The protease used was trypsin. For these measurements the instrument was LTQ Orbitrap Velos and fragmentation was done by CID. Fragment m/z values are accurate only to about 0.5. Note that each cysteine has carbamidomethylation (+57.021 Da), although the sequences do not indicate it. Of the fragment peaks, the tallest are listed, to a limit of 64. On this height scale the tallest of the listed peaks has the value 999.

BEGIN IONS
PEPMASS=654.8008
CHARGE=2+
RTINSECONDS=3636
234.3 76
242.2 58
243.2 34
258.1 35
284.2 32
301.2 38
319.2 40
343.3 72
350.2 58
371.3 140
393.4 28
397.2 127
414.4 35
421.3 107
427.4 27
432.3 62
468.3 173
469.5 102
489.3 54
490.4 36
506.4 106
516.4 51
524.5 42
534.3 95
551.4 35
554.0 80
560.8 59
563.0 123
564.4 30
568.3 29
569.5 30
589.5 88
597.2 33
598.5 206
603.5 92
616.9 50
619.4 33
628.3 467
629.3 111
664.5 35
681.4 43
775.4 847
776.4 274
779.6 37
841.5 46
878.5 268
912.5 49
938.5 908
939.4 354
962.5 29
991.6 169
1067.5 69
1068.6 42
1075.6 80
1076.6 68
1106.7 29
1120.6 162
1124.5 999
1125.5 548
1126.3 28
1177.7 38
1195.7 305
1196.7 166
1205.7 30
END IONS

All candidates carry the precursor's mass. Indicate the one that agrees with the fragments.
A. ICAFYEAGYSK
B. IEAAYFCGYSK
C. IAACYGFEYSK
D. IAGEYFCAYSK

Option D: IAGEYFCAYSK. For the b and y ions, the match counts are 6 for A, 7 for B, 8 for C and 19 for D.

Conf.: 99%
Ion assignments: y(2) at 234.3; b(3) at 242.2; a(4) at 343.3; b(4) at 371.3; y(3) at 397.2; y(4) at 468.3; a(5) at 506.4; b(5)-H2O at 516.4; b(5) at 534.3; y(9) 2+ at 563.0; y(10)-H2O 2+ at 589.5; y(10) 2+ at 598.5; y(5) at 628.3; y(5) 13C at 629.3; b(6) at 681.4; y(6) at 775.4; y(6) 13C at 776.4; b(7) at 841.5; b(8) at 912.5; y(7) at 938.5; y(7) 13C at 939.4; y(8) at 1067.5; y(8) 13C at 1068.6; b(9) at 1075.6; b(9) 13C at 1076.6; y(9) at 1124.5; y(9) 13C at 1125.5; y(10) at 1195.7; y(10) 13C at 1196.7